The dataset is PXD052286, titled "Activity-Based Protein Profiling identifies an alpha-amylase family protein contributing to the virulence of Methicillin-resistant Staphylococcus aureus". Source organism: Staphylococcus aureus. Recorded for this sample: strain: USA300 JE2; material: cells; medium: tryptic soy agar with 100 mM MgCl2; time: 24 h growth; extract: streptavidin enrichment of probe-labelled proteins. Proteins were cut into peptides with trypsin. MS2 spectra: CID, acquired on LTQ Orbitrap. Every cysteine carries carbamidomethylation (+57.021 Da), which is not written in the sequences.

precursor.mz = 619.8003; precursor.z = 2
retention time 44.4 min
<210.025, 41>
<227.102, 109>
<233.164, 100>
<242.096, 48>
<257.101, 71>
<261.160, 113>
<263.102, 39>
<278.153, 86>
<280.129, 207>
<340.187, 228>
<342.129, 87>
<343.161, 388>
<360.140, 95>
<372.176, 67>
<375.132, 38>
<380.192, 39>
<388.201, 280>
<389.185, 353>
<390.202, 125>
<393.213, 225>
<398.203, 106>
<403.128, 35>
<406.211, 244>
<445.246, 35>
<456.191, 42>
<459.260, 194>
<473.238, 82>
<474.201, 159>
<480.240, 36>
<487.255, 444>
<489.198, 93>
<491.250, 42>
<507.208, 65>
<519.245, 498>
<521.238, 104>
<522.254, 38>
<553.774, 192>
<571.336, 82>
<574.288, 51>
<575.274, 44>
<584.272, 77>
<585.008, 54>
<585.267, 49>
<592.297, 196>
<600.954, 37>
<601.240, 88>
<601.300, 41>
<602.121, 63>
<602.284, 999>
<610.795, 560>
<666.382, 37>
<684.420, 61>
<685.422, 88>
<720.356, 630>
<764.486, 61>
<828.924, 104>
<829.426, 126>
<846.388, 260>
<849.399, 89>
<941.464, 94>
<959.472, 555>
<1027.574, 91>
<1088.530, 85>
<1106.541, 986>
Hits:
1. FIEETPELFN [99%]
Elemental formula: C58H83N11O19
Monoisotopic mass: 1237.5867 Da
Explained intensity: 62%
Peptide ends: one end was not made by the enzyme
Residues whose order the peaks leave open: F1-I2, T5-P6
Peaks accounted for: 227.102 -> int(PE), 233.164 -> a2, 261.160 -> b2, 263.102 -> y2-NH3, 280.129 -> y2, 340.187 -> int(PEL), 342.129 -> int(EET-H2O), 360.140 -> int(EET), 372.176 -> int(IEE), 390.202 -> b3, 393.213 -> y3, 487.255 -> int(PELF), 491.250 -> a4, 519.245 -> b4, 522.254 -> y4, 601.300 -> y5-H2O, 602.284 -> b5-H2O, 610.795 -> precursor-H2O 2+, 720.356 -> y6, 846.388 -> b7, 849.399 -> y7, 941.464 -> b8-H2O, 959.472 -> b8, 1088.530 -> b9-H2O, 1106.541 -> b9